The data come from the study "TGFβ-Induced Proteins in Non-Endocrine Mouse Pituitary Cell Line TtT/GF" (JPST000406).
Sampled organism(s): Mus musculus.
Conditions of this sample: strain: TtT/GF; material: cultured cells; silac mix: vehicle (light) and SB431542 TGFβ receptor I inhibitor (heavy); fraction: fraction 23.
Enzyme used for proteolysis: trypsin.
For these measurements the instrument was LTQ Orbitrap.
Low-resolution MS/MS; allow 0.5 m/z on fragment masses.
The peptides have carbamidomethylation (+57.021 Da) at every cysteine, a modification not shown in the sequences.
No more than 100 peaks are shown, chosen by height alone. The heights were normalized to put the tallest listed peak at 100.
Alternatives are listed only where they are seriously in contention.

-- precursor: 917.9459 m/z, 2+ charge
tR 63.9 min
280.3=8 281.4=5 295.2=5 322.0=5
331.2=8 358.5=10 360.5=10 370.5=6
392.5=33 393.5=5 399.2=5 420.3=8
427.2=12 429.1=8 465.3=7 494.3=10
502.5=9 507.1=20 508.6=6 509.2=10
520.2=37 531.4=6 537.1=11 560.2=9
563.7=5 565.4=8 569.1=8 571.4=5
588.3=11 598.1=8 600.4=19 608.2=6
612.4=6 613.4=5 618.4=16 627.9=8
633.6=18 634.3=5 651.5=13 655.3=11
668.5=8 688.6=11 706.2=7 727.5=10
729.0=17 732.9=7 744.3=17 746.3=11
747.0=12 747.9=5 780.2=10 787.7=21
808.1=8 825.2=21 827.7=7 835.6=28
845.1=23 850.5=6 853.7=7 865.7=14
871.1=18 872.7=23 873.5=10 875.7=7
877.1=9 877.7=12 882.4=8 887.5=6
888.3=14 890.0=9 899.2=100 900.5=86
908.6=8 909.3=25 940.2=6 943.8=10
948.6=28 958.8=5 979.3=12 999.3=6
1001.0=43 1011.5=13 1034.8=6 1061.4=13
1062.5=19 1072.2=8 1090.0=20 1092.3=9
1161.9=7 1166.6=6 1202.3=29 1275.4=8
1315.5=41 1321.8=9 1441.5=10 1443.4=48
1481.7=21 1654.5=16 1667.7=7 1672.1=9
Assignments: 295.2 (y2); 392.5 (y3); 393.5 (y3 13C); 520.2 (y4); 746.3 (y6); 882.4 (y16++); 940.2 (b10-H2O); 948.6 (y8); 1062.5 (y9); 1072.2 (b11-NH3); 1202.3 (b12); 1315.5 (b13); 1321.8 (y11); 1443.4 (b14); 1481.7 (y12); 1654.5 (b16)
Putative peptide: APGGACMQNAMLLQPNR(+6)
Match confidence: 99%
Chemical formula: C68[13C]6H125N25O23S3 | Precursor mass error: +1.6 ppm | Explained intensity: 23% | Cleavages seen: 11 of 16 | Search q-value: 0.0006 | Protein: ADP-ribosylhydrolase ARH1 (Adprh, P54923) | Taxon: Mus musculus | Precursor neutral mass: 1833.877 Da